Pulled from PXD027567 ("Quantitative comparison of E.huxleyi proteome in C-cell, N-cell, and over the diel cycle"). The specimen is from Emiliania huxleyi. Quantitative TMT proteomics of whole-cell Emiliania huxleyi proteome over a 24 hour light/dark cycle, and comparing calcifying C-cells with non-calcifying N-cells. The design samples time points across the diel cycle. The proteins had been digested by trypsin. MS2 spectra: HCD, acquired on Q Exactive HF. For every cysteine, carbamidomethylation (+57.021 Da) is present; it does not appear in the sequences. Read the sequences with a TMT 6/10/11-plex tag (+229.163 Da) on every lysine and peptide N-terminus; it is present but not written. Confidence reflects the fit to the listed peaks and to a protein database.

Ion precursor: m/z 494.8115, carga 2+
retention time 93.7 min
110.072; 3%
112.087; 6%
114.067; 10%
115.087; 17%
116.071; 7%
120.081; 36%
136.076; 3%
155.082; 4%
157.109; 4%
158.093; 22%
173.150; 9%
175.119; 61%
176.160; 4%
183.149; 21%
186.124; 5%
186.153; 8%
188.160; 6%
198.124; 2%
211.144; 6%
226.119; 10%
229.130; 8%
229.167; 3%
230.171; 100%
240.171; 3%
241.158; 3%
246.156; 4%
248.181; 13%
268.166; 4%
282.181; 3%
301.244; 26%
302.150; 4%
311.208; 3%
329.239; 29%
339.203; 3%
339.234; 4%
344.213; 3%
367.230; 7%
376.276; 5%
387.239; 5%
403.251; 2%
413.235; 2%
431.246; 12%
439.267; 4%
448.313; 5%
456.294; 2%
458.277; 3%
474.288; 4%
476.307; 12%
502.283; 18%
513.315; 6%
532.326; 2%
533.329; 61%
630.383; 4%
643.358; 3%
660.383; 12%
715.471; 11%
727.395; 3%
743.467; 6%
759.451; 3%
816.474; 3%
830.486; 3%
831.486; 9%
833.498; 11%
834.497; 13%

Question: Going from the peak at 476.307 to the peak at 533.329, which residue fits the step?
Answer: The two peaks differ by 57.022; this matches glycine (G), residue mass 57.021.

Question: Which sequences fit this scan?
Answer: VFGPIAR, 0.99

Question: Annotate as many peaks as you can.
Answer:
- intact tag, 230.17
- b3, 533.33
- y1, 175.12
- Imm-F, 120.08
- b1, 329.24
- a1, 301.24
- y1-NH3, 158.09
- int(PI-CO), 183.15
- b2, 476.31
- y6, 660.38
- a5, 715.47
- y2-NH3, 229.13
- b5, 743.47
- int(PI), 211.14
- Imm-R-NH3, 112.09
- y5, 513.32
- a2, 448.31
- y2, 246.16
- int(FGP), 302.15
- b4, 630.38
- y4-NH3, 439.27
- int(GPI), 268.17
- y1-H2O, 157.11
- int(GP), 155.08
- y6-NH3, 643.36
- int(PIA), 282.18
- int(GPIA), 339.20
- y4, 456.29

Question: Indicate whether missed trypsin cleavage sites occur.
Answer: There are none.

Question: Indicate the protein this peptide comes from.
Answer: Large ribosomal subunit protein uL14c (rpl14, Q4G356), residues 97 to 103.

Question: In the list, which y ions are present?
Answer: y1, y2, y4, y5 and y6.